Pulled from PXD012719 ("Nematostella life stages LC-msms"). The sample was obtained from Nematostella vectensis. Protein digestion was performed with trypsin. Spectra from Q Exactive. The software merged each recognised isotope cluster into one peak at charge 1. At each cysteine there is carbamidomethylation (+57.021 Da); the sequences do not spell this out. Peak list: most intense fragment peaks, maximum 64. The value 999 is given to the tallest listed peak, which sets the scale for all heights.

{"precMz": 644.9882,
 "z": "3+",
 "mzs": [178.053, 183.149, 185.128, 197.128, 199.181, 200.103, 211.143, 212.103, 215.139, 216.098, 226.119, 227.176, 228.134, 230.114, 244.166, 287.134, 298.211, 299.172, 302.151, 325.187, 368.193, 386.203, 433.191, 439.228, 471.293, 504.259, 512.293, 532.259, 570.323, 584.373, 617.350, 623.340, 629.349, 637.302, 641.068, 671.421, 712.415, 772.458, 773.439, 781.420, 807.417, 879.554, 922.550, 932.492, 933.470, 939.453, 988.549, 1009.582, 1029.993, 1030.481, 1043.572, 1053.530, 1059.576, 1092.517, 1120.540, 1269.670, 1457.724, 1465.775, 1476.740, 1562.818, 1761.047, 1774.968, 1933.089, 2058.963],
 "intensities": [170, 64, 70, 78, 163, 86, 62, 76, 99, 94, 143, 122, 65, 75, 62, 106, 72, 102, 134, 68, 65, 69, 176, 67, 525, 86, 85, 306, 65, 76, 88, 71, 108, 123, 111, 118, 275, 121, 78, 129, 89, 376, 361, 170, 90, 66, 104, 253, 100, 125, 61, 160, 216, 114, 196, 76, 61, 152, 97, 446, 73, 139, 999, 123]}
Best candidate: SAGAVALAEACCTSLPNLK, 99%
Modified residues: only the fixed ones; Formula: C80H137N23O28S2; Calculated monoisotopic mass: 1931.9445 Da; Backbone bonds with an ion: 10 of 18; Protein match: Ran GTPase-activating protein 1 (NEMVEDRAFT_v1g218953, A7SXB3); Residues: 281-299; Observed mass: 1931.943 Da; Order not shown by the fragments: S1-G3, A8-A10, T13-S14, P16-K19
Identified fragments: b3 216.098; b4 287.134; b5-H2O 368.193; b5 386.203; b6-H2O 439.228; y4 471.293; b7 570.323; y5 584.373; b8-H2O 623.340; y7 772.458; y8 932.492; y9 1092.517; y13 1476.740